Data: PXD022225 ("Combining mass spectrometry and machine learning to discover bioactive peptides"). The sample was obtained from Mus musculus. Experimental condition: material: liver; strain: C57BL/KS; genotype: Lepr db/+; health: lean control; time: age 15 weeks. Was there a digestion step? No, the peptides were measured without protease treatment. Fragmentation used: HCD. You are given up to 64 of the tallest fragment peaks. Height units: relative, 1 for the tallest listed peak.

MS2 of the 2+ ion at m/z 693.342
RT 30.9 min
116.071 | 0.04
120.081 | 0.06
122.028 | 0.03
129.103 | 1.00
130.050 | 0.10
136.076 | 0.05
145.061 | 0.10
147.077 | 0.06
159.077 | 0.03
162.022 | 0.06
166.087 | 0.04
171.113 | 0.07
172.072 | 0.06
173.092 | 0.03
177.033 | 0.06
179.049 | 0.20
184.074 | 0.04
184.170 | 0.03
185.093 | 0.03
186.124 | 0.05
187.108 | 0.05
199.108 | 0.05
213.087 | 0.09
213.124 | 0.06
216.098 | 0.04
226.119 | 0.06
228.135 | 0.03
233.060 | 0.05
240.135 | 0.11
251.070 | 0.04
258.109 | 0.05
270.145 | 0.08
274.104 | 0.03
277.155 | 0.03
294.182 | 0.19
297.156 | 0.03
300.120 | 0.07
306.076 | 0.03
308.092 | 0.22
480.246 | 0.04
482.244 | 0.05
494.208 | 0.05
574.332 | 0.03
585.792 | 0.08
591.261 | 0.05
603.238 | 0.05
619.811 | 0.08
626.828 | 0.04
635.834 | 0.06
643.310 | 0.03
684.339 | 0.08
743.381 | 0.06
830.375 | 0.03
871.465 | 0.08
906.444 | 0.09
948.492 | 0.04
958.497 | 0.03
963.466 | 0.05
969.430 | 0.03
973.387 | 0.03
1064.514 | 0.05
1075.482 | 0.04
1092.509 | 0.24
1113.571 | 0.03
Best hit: NGTGGRSIYGEKF
Probability: 0.99
Not ruled out: none
Calculated mass: 1384.6735 Da; Share of listed intensity explained: 24%; Bonds covered: 7 of 12; From protein: Peptidyl-prolyl cis-trans isomerase A (Ppia, P17742); Residues: 71-83; Protein's organism: Mus musculus; Residues whose order the peaks leave open: N1-G2, G4-I8
Matched peaks:
116.071 | 0.04 <none>
120.081 | 0.06 <imm F>
122.028 | 0.03 <none>
129.103 | 1.00 <none>
130.050 | 0.10 <none>
136.076 | 0.05 <imm Y>
145.061 | 0.10 <none>
147.077 | 0.06 <none>
159.077 | 0.03 <none>
162.022 | 0.06 <none>
166.087 | 0.04 <y1>
171.113 | 0.07 <none>
172.072 | 0.06 <b2>
173.092 | 0.03 <none>
177.033 | 0.06 <none>
179.049 | 0.20 <none>
184.074 | 0.04 <none>
184.170 | 0.03 <none>
185.093 | 0.03 <none>
186.124 | 0.05 <none>
187.108 | 0.05 <none>
199.108 | 0.05 <none>
213.087 | 0.09 <none>
213.124 | 0.06 <none>
216.098 | 0.04 <int(GTG)>
226.119 | 0.06 <none>
228.135 | 0.03 <none>
233.060 | 0.05 <none>
240.135 | 0.11 <none>
251.070 | 0.04 <none>
258.109 | 0.05 <none>
270.145 | 0.08 <none>
274.104 | 0.03 <none>
277.155 | 0.03 <y2-NH3>
294.182 | 0.19 <y2>
297.156 | 0.03 <none>
300.120 | 0.07 <none>
306.076 | 0.03 <none>
308.092 | 0.22 <none>
480.246 | 0.04 <y4>
482.244 | 0.05 <none>
494.208 | 0.05 <none>
574.332 | 0.03 <none>
585.792 | 0.08 <none>
591.261 | 0.05 <none>
603.238 | 0.05 <none>
619.811 | 0.08 <none>
626.828 | 0.04 <none>
635.834 | 0.06 <none>
643.310 | 0.03 <y5>
684.339 | 0.08 <precursor-H2O++>
743.381 | 0.06 <b8>
830.375 | 0.03 <none>
871.465 | 0.08 <none>
906.444 | 0.09 <b9>
948.492 | 0.04 <none>
958.497 | 0.03 <none>
963.466 | 0.05 <b10>
969.430 | 0.03 <none>
973.387 | 0.03 <none>
1064.514 | 0.05 <a11>
1075.482 | 0.04 <b11-NH3>
1092.509 | 0.24 <b11>
1113.571 | 0.03 <y10>